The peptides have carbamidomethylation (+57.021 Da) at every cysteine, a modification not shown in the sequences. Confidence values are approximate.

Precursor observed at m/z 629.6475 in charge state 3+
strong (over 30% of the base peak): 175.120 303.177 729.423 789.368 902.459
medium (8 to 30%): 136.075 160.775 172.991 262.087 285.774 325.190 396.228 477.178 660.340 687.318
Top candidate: M[+15.9949]NSQPLNAILEELDQR
Conf.: near certain
Calculated mass: 1885.9204 Da
Share of listed intensity explained: 76%
Protein match: Uncharacterized protein (BJF96_g1750, A0AA44WNY9)
Residues: 77-92
Organism: Verticillium dahliae
Neutral mass: 1885.921 Da
Stretches of unproven order: M1-N2, S3-Q4, P5-L6, N7-I9, E12-D14
Peak labels:
- y2, 303.177
- y7, 902.459
- y6, 789.368
- y1, 175.120
- y5, 660.340
- PLNA internal, 396.228
- b2, 262.087
- PLN internal, 325.190
- b6, 687.318
- b4, 477.178

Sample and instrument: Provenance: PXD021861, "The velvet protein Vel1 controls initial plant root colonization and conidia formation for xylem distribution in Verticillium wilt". Sample organism: Verticillium dahliae JR2. Protein cleavage by trypsin. The mass spectrometer was Q Exactive HF. The peak lists were processed by MaxQuant, which moves fragments of known charge to their 1+ m/z.